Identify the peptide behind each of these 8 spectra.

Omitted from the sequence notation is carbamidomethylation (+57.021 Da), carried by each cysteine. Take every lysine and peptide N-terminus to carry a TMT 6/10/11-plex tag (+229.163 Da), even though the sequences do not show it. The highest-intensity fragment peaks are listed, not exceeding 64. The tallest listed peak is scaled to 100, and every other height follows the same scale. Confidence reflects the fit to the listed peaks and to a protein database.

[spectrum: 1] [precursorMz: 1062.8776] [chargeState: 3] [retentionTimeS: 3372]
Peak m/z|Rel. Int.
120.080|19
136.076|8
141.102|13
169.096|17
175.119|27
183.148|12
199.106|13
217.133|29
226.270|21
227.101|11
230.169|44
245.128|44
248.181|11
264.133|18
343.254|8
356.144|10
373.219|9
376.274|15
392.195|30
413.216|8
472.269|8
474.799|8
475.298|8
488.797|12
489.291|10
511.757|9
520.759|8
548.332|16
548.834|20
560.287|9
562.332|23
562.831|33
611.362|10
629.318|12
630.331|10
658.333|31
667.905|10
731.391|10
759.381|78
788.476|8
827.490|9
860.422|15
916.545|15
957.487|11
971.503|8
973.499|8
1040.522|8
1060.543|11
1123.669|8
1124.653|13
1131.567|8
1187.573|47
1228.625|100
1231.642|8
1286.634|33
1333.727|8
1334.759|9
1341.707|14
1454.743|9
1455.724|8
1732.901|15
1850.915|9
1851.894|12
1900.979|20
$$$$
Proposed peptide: NQGETPTTEVPAPFFLPASLSANNTPTR
Assignment confidence: secure, 99%
Ions assigned:
y1 175.119
y3 373.219
y8 860.422
y9 973.499
y10 1060.543
y11 1131.567
y12 1228.625
y13 1341.707
y16 1732.901
y18 1900.979
b2 472.269
b4 658.333
b5 759.381
b7 957.487
b9 1187.573
b10 1286.634
b12 1454.743
b8-H2O 1040.522
a5 731.391
int(PA-CO) 141.102
int(PA) 169.096
int(TP) 199.106
int(PF-CO) 217.133
int(PF) 245.128
int(PFF) 392.195
int(PAPF) 413.216
int(PAPFF) 560.287
immonium F 120.080
intact tag 230.169

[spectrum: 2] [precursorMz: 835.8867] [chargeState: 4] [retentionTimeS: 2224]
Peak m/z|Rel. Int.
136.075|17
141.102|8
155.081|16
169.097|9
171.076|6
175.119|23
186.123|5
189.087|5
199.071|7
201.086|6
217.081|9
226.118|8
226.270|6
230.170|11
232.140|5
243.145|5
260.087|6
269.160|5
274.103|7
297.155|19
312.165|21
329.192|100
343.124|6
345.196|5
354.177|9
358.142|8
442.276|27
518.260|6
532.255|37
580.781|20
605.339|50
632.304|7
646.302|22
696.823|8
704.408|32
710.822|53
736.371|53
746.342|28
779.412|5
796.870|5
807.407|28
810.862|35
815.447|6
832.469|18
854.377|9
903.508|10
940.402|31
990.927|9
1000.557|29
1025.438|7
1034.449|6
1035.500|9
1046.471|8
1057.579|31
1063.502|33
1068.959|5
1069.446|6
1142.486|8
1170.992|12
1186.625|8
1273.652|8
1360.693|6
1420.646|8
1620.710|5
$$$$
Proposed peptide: RTCETGEPMEAESGDTSSEGPAQVYLPGR
Assignment confidence: secure, 99%
Ions assigned:
y1 175.119
y2 232.140
y3 329.192
y4 442.276
y5 605.339
y6 704.408
y7 832.469
y8 903.508
y9 1000.557
y10 1057.579
y11 1186.625
y12 1273.652
y13 1360.693
b7 1063.502
b7(2+) 532.255
b8(2+) 580.781
b9(2+) 646.302
b10 1420.646
b10(2+) 710.822
b11(2+) 746.342
b12 1620.710
b12(2+) 810.862
b13(2+) 854.377
b15(2+) 940.402
b16(2+) 990.927
b17(2+) 1034.449
b19(2+) 1142.486
b20(2+) 1170.992
y3-NH3 312.165
y7-NH3 815.447
b7-NH3 1046.471
b17-H2O(2+) 1025.438
b18-H2O(2+) 1068.959
b18-NH3(2+) 1069.446
int(PA-CO) 141.102
int(GP) 155.081
int(PA) 169.097
int(TS-H2O) 171.076
int(TS) 189.087
int(ES-H2O) 199.071
int(EA) 201.086
int(ES) 217.081
int(GPA) 226.118
int(SGD) 260.087
int(ESG) 274.103
int(PAQ) 297.155
int(GPAQ) 354.177
int(EPM) 358.142
immonium Y 136.075
intact tag 230.170

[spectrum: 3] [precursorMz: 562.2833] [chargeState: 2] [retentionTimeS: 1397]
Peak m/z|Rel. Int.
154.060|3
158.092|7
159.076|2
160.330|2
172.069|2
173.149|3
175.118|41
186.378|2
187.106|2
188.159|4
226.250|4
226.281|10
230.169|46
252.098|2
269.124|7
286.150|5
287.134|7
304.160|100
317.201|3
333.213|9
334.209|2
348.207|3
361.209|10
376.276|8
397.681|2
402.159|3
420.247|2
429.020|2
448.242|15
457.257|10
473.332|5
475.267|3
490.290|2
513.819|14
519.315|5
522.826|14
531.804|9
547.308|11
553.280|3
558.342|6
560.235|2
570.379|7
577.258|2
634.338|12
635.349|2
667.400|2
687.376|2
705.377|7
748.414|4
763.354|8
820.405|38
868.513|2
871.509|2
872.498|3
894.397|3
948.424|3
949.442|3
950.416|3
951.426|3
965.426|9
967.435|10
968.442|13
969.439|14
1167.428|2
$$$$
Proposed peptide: MSVSADER
Assignment confidence: secure, 99%
Ions assigned:
y1 175.118
y2 304.160
y5 577.258
y7 763.354
b1 361.209
b2 448.242
b3 547.308
b4 634.338
b5 705.377
b6 820.405
b7 949.442
y1-NH3 158.092
y2-H2O 286.150
y2-NH3 287.134
y3-NH3 402.159
y5-NH3 560.235
b5-H2O 687.376
a1 333.213
a2 420.247
a3 519.315
precursor-H2O(2+) 553.280
int(SA) 159.076
int(SV) 187.106
intact tag 230.169

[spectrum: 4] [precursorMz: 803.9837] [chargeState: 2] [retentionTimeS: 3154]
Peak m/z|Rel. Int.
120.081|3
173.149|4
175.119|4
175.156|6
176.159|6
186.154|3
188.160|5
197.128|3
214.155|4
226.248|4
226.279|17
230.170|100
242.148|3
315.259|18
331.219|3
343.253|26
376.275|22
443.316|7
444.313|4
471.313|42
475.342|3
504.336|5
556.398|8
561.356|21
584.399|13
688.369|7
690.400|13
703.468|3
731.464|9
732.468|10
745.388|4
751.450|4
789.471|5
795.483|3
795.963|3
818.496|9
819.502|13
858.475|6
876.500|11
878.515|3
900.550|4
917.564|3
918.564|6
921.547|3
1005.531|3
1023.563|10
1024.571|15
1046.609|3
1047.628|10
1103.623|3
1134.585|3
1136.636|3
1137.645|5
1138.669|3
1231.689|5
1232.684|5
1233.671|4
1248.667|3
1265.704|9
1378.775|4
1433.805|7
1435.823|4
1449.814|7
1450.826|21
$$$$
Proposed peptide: LQIFSVEGQK
Assignment confidence: secure, 99%
Ions assigned:
y1 376.275
y2 504.336
y3 561.356
y4 690.400
y5 789.471
y6 876.500
y7 1023.563
y8 1136.636
b1 343.253
b2 471.313
b3 584.399
b4 731.464
b5 818.496
b6 917.564
b7 1046.609
b8 1103.623
b9 1231.689
b6-NH3 900.550
a1 315.259
a2 443.316
a3 556.398
a4 703.468
int(QI-CO) 214.155
int(QI) 242.148
immonium F 120.081
intact tag 230.170
b9+i 1232.684

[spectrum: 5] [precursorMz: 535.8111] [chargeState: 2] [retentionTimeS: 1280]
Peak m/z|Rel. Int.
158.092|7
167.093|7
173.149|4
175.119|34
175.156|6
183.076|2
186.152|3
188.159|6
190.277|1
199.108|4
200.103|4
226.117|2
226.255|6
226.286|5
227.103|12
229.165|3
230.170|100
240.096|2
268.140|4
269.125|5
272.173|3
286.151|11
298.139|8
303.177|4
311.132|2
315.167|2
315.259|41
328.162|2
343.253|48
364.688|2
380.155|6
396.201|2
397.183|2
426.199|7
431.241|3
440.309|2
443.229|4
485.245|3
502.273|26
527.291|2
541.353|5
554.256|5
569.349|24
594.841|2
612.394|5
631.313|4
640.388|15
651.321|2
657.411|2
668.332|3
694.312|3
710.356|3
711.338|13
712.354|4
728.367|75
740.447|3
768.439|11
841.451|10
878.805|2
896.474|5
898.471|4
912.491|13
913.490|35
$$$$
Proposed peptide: LPEAQQR
Assignment confidence: secure, 99%
Ions assigned:
y1 175.119
y2 303.177
y4 502.273
y5 631.313
y6 728.367
y6(2+) 364.688
b1 343.253
b2 440.309
b3 569.349
b4 640.388
b5 768.439
y1-NH3 158.092
y2-NH3 286.151
y4-NH3 485.245
y6-H2O 710.356
y6-NH3 711.338
a1 315.259
a3 541.353
a4 612.394
a5 740.447
int(PE-CO) 199.108
int(AQ) 200.103
int(PE) 227.103
int(PEA) 298.139
int(AQQ) 328.162
int(PEAQ) 426.199
int(PEAQQ) 554.256
intact tag 230.170

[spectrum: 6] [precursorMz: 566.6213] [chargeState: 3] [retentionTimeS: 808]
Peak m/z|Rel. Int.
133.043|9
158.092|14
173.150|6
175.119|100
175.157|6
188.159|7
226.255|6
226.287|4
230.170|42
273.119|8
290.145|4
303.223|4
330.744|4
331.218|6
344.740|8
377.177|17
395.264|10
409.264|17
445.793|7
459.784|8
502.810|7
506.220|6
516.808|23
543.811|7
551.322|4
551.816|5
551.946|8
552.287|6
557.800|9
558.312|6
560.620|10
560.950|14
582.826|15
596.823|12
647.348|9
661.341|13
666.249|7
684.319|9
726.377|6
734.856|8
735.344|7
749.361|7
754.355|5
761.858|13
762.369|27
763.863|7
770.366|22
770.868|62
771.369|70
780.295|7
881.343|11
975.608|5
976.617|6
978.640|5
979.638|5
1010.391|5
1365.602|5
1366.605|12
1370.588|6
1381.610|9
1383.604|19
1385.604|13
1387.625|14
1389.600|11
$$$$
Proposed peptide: TKETNCESDR
Assignment confidence: secure, 99%
Ions assigned:
y1 175.119
y2 290.145
y3 377.177
y4 506.220
y5 666.249
y6 780.295
y7 881.343
y8 1010.391
y9(2+) 684.319
b1 331.218
b2(2+) 344.740
b3(2+) 409.264
b4(2+) 459.784
b5(2+) 516.808
b6(2+) 596.823
b7(2+) 661.341
b9(2+) 762.369
y1-NH3 158.092
y2-NH3 273.119
a1 303.223
precursor-H2O(3+) 560.620
precursor-NH3(3+) 560.950
immonium C(cam) 133.043
intact tag 230.170

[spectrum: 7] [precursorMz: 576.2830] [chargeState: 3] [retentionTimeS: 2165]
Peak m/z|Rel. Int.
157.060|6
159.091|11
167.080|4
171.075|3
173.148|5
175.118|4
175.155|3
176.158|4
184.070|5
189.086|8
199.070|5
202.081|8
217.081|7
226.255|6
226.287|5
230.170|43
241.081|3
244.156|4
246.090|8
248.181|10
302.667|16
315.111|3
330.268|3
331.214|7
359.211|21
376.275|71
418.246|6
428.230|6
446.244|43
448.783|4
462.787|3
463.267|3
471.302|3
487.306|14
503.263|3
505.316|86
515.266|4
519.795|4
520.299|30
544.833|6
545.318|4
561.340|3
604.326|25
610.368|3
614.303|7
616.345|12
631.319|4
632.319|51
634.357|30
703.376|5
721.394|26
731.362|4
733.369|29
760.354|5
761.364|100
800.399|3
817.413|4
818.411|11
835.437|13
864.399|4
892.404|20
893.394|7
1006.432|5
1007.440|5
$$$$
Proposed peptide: ESWEMNSEEK
Assignment confidence: secure, 99%
Ions assigned:
y1 376.275
y2 505.316
y3 634.357
y4 721.394
y5 835.437
b1 359.211
b2 446.244
b3 632.319
b4 761.364
b5 892.404
b6 1006.432
y2-H2O 487.306
y2-H2O(2+) 244.156
y3-H2O 616.345
y4-H2O 703.376
y5-H2O 817.413
y5-NH3 818.411
b2-H2O 428.230
b3-H2O 614.303
a1 331.214
a2 418.246
a3 604.326
a4 733.369
int(NS-H2O) 184.070
int(SE-CO) 189.086
int(SE-H2O) 199.070
int(NS) 202.081
int(SE) 217.081
int(MN) 246.090
immonium W 159.091
intact tag 230.170
b6+i 1007.440

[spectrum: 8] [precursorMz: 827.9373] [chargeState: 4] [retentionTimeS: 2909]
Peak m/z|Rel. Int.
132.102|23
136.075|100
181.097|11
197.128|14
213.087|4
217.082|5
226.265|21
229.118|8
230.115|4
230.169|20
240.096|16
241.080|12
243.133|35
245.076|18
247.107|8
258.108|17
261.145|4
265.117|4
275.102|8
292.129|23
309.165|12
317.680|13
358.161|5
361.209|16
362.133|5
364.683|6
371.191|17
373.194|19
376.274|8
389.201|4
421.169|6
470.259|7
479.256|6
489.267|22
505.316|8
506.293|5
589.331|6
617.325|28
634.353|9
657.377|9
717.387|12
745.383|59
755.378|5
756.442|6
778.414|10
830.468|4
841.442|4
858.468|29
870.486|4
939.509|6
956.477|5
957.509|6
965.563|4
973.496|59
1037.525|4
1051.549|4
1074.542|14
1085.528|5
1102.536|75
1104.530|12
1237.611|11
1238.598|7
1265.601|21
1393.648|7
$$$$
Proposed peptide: IEANVNSVVTEEKDDAVTSAGSEEK
Assignment confidence: probable, 90%
Ions assigned:
y1 376.274
y2 505.316
y3 634.353
y3(2+) 317.680
y5 778.414
y8 1037.525
b4 657.377
b5 756.442
b6 870.486
b7 957.509
b15(2+) 1051.549
y3-NH3 617.325
y3-NH3(2+) 309.165
b7-H2O 939.509
intact tag 230.169

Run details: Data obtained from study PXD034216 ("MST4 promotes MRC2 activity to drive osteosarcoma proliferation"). Sample organism: Homo sapiens. Recorded for this sample: strain: SaOS-2; material: osteosarcoma cells; tmt mix: MST4 overexpression and empty vector control, three replicates each. Protein digestion was performed with trypsin. MS2 spectra: HCD, acquired on Orbitrap Fusion.